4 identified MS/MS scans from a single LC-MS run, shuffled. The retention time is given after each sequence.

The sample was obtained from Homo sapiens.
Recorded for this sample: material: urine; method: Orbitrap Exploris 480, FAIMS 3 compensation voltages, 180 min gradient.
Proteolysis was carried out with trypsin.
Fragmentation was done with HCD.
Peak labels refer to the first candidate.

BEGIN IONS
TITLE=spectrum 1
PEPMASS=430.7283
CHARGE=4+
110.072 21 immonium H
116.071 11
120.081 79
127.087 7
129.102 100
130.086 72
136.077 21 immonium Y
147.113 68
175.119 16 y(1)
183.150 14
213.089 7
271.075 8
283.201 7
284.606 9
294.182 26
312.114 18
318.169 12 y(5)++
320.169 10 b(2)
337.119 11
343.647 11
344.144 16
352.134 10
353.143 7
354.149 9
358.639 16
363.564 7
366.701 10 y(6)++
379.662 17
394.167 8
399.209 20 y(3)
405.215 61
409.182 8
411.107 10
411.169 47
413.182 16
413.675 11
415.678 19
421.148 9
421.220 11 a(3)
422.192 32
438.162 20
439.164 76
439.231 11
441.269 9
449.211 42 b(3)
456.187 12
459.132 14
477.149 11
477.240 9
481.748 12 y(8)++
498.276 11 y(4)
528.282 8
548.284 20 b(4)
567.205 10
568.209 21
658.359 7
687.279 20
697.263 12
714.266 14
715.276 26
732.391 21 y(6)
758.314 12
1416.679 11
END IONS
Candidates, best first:
  RYEVPLETPHVHSR (confidence 99%)
Recorded at 25.1 min

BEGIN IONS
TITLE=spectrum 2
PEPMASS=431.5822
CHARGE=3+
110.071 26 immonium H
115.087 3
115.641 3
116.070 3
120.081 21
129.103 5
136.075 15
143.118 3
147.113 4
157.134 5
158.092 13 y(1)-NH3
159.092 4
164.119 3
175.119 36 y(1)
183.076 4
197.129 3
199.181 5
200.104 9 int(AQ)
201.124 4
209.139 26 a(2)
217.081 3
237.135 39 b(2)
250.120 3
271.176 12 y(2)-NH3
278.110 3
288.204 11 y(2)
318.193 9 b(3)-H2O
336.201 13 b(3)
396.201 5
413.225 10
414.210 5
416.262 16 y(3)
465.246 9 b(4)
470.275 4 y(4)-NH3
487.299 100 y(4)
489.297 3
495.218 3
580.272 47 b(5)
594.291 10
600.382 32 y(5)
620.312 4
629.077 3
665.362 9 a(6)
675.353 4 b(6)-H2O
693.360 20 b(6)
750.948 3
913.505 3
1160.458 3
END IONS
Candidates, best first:
  HVVEDLIAQIR (confidence 99%)
Recorded at 74.7 min

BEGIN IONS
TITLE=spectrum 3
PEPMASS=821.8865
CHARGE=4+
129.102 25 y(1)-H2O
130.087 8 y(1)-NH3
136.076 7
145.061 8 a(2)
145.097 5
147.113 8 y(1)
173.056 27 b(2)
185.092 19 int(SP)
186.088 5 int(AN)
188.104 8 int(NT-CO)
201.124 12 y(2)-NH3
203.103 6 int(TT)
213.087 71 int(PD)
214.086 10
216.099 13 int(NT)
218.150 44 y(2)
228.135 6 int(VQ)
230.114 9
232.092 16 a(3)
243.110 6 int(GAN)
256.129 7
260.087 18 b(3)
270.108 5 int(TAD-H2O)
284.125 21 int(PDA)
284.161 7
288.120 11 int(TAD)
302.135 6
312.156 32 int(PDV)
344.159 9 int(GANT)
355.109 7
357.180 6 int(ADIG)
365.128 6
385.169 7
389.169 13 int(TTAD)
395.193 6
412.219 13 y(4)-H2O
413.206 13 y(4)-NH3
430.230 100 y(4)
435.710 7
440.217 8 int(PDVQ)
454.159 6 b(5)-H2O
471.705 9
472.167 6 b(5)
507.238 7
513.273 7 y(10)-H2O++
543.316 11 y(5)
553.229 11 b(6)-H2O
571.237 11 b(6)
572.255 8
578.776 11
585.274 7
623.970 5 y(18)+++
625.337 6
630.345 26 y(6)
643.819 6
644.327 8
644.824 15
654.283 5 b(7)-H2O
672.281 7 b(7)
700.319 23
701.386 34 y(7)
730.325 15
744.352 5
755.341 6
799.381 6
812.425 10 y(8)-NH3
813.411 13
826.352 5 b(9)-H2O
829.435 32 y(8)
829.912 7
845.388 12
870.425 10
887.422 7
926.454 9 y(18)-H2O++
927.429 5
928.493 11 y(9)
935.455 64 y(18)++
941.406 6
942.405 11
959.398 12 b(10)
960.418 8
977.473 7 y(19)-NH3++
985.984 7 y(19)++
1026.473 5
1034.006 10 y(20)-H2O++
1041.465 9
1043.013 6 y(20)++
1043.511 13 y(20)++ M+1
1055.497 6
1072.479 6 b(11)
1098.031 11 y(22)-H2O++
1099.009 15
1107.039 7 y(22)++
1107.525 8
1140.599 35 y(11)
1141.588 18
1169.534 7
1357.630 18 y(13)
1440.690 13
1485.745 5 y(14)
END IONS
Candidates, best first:
  DGSPDVTTADIGANTPDATKGC[+57.0215]PDVQASLPDAK (confidence 99%)
Recorded at 80.0 min

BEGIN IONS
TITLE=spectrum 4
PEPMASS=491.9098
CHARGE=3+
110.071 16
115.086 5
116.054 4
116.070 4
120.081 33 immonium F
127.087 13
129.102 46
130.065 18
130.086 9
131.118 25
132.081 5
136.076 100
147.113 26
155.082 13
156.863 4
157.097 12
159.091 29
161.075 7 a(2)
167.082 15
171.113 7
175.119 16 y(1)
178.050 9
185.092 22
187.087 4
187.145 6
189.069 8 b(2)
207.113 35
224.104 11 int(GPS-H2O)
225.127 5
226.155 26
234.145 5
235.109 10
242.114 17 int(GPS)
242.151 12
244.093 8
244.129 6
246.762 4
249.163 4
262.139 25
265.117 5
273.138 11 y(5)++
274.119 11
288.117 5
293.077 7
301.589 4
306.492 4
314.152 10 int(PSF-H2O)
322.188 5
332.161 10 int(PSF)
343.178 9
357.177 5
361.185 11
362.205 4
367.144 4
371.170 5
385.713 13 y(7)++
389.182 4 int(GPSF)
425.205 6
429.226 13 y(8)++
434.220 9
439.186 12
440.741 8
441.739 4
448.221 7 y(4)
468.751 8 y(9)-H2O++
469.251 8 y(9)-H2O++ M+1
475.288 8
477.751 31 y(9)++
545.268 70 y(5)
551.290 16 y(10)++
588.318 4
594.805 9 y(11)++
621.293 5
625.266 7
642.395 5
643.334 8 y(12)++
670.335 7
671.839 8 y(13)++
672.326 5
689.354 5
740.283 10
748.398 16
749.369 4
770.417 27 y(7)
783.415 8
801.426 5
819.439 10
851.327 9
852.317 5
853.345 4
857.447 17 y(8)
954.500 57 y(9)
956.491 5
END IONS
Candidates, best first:
  MGPSFPSPKPGSER (confidence 99%)
Recorded at 32.9 min